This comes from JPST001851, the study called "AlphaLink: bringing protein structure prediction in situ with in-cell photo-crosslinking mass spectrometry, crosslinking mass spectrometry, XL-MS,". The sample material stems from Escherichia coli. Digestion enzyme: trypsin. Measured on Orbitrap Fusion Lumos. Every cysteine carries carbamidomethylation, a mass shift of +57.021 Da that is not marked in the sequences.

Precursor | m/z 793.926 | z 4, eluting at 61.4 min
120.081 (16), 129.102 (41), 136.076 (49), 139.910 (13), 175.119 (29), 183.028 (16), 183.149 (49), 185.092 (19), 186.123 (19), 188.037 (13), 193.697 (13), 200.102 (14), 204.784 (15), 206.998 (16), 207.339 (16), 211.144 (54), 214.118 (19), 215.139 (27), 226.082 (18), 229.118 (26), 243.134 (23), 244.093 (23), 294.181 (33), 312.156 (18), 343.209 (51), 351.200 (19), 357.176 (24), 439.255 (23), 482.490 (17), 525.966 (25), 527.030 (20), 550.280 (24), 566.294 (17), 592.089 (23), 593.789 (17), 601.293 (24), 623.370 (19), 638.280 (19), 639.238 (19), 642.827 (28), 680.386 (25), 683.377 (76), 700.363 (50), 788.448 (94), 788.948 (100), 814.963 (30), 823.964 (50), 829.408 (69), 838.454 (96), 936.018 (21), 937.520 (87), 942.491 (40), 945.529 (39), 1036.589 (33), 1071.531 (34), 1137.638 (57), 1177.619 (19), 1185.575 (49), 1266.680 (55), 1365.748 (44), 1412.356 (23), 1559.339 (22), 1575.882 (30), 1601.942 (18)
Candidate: KQADSAVELENVELAPLVETVVSAHSLPAR, 99%
Modifications: none; Molecular formula: C138H230N38O47; Calculated mass: 3171.6776 Da; Explained intensity: 73%; Cleavages seen: 18 of 29; Source protein: Sensor histidine kinase GlrK (glrK, P52101); Protein's organism: Escherichia coli; Observed mass: 3171.675 Da; Order taken from the database: K1-A6, E13-L14, P16-L17, S23-A24, H25-L27, P28-A29
Peak annotations: [(120.081, "b2-18^2"), (175.119, "y1"), (183.149, "internal-PL-28"), (186.123, "internal-NV-28"), (200.102, "internal-QA"), (211.144, "internal-PL"), (214.118, "internal-NV"), (215.139, "internal-EL-28"), (226.082, "internal-EN-18"), (229.118, "internal-VE"), (243.134, "internal-EL"), (244.093, "internal-EN"), (343.209, "y3"), (357.176, "internal-LEN"), (439.255, "internal-PLVE"), (525.966, "y15^3"), (601.293, "b6"), (642.827, "b12^2"), (680.386, "y6"), (683.377, "y13^2"), (700.363, "b7"), (788.448, "y15^2"), (788.948, "y15^2+i"), (814.963, "y16-18^2"), (823.964, "y16^2"), (829.408, "b8"), (838.454, "y8"), (936.018, "y18-18^2"), (937.520, "y9"), (942.491, "b9"), (1036.589, "y10"), (1071.531, "b10"), (1137.638, "y11"), (1185.575, "b11"), (1266.680, "y12"), (1365.748, "y13"), (1575.882, "y15")]